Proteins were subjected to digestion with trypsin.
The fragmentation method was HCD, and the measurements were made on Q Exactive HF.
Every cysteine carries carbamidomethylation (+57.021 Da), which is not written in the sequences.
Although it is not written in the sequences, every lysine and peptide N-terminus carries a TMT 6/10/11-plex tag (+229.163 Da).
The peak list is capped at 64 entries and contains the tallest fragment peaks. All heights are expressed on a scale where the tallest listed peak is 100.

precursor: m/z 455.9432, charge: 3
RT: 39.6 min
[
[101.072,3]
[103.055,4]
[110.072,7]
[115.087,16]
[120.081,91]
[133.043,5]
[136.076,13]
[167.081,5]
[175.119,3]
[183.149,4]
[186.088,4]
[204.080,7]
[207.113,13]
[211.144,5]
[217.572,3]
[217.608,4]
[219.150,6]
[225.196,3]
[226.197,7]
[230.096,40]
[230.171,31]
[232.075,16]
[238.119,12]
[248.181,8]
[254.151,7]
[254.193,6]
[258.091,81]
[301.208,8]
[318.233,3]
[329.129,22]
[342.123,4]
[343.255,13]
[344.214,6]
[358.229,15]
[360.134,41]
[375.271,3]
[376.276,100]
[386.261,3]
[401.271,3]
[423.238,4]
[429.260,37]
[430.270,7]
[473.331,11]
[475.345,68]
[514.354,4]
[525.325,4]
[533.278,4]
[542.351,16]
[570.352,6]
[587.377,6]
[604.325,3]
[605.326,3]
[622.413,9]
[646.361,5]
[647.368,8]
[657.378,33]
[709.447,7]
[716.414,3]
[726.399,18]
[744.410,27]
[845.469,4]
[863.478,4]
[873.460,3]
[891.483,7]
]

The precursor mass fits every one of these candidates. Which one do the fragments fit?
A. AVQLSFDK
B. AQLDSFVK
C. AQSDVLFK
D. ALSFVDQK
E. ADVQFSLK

Answer: B (AQLDSFVK). Matched b and y ion counts: 2 for A, 9 for B, 3 for C, 2 for D and 2 for E.

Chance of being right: 0.99
Marked peaks: 376.276 (y1); 475.345 (y2); 622.413 (y3); 709.447 (y4); 301.208 (b1); 542.351 (b3); 657.378 (b4); 744.410 (b5); 891.483 (b6); 525.325 (b3-17); 726.399 (b5-18); 873.460 (b6-18); 401.271 (a2); 514.354 (a3); 716.414 (a5); 863.478 (a6); 101.072 (imm Q); 120.081 (imm F); 230.171 (tag ion)